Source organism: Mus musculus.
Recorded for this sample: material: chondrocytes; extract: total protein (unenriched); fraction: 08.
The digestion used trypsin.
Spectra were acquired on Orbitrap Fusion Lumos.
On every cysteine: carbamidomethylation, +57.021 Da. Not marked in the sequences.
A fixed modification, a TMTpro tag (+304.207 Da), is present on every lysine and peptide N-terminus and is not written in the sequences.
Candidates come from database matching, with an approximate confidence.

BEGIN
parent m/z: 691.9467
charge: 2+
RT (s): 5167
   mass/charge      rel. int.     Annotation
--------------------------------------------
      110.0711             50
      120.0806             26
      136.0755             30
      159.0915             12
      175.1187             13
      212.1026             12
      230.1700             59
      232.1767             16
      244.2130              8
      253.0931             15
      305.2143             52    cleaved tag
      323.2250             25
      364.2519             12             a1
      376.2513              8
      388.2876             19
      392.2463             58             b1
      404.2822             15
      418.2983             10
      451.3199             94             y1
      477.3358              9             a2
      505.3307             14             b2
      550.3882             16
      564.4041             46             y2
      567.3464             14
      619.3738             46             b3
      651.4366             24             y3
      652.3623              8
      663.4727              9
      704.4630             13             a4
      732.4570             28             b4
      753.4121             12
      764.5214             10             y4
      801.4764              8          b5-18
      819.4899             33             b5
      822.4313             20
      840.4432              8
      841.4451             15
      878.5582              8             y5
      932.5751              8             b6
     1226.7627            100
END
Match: SLNLSLK
Certainty: very strong
Other candidates: n/a
Modified residues: only the fixed ones
Chemical formula: C50[13C]14H113N11[15N]4O17
Explained intensity: 47%
Bonds covered: 6 of 6
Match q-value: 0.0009
Observed mass: 1381.879 Da
Order not fixed by the main ion series: none